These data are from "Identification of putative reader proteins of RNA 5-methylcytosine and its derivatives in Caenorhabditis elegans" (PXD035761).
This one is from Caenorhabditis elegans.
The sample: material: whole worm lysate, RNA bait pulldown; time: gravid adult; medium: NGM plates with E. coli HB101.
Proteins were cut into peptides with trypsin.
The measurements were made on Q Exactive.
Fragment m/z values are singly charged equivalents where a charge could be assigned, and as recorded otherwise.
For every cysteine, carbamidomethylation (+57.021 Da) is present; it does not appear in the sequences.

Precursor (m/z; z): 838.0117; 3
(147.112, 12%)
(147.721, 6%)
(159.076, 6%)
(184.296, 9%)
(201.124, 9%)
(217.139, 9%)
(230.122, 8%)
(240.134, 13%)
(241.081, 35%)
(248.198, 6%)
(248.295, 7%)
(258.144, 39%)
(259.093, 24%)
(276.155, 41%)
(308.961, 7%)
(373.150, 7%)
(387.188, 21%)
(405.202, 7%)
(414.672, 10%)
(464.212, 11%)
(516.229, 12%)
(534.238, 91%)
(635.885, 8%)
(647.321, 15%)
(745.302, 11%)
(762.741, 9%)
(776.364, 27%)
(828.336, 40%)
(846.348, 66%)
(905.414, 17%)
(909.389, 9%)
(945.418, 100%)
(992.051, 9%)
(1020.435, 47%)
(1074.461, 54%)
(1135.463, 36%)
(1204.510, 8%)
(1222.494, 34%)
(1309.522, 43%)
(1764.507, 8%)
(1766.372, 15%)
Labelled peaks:
147.11: y1
201.12: int TV
240.13: b2-H2O
241.08: int EE-H2O
258.14: b2
259.09: int EE
276.16: y2
373.15: b6 2+
387.19: b3
405.20: y3
414.67: b7-H2O 2+
464.21: b8-H2O 2+
516.23: b4
534.24: y4
647.32: y5
745.30: b6
776.36: y6
828.34: b7-H2O
846.35: b7
905.41: y7
945.42: b8
1020.44: y8
1074.46: b9
1135.46: y9
1222.49: y10
1309.52: y11
Possible peptides:
1. KEEENDTVEESSDDEEIEEEK - confident
PTMs: none | Formula: C99H154N24O52 | Error: -0.4 ppm | Share of listed intensity explained: 87% | Protein: Ribosomal L1 domain-containing protein (CELE_F53F4.11, Q20720) | Protein positions: 131-151 | Protein's organism: Caenorhabditis elegans | Precursor neutral mass: 2511.013 Da | Order not fixed by the main ion series: K1-E2, N5-D6